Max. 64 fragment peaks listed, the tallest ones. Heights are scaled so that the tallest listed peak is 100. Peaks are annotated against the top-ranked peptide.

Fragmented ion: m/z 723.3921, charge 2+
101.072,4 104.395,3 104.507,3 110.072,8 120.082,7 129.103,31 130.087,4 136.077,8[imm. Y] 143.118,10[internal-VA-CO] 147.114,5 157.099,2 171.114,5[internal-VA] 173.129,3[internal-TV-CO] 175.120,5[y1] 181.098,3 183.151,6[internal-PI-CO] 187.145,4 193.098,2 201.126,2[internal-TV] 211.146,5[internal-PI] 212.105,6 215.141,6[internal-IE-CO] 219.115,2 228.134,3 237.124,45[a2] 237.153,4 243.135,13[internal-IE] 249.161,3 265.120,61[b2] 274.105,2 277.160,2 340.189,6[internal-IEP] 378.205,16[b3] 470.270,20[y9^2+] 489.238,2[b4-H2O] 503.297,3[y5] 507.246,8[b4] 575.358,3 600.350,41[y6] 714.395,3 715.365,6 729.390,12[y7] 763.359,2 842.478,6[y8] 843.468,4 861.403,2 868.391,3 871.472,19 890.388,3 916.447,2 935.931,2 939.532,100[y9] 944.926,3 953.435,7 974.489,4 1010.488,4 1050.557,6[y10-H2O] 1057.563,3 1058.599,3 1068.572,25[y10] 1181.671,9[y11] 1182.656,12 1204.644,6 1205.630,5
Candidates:
- TYIEPIEPGTVAR, firm, 99%
Formula: C65H104N16O21 | Calculated mass: 1444.7562 Da | Precursor mass error: +9.3 ppm | Cleavages seen: 8 of 12 | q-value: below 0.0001 | Source protein: Carbamoyl phosphate synthase large chain (carB, A0A4P6HKI8) | Stretches of unproven order: T1-Y2, G9-A12

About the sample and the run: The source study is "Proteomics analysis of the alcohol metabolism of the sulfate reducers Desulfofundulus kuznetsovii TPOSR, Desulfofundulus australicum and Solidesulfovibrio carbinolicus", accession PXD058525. The sample: material: cells; genotype: wild type; treatment: electron donor: methanol; dose: 20 mM; medium: sulfate basal medium with cobalt and vitamin B12; time: mid-exponential phase. Protease used: trypsin. Instrument and fragmentation method: Orbitrap Exploris 480, HCD.